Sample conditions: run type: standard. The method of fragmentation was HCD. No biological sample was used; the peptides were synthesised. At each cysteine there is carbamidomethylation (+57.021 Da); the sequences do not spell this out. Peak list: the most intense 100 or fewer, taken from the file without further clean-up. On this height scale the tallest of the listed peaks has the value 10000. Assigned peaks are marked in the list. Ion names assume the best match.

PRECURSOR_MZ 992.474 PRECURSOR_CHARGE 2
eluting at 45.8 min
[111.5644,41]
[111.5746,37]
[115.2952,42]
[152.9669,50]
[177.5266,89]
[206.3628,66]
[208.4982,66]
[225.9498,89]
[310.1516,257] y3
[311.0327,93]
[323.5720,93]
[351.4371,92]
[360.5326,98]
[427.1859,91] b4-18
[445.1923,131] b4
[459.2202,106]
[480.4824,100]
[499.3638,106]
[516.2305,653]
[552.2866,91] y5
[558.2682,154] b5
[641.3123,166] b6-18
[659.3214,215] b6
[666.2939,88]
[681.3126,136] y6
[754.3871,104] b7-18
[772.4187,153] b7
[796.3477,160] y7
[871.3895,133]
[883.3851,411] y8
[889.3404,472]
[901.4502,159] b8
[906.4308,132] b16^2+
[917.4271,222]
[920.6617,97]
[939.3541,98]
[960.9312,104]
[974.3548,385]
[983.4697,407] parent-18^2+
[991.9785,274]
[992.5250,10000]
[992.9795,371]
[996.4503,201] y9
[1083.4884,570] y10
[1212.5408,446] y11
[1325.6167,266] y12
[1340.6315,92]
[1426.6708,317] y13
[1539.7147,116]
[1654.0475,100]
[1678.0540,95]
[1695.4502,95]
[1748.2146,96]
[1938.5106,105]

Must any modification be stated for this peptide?
Modifications to report: none.

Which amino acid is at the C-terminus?
It is glycine (G).

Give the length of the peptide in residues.
Length: 18 residues.

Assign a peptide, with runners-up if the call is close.
1. IESDLTLESLSDEEIHPG, probability 0.99

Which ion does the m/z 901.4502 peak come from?
The ion observed at m/z 901.4502 is b8. It represents the first 8 residues (IESDLTLE), charge 1+.

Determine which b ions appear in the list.
b4, b5, b6, b7, b8 and b16.

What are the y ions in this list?
y3, y5, y6, y7, y8, y9, y10, y11, y12 and y13.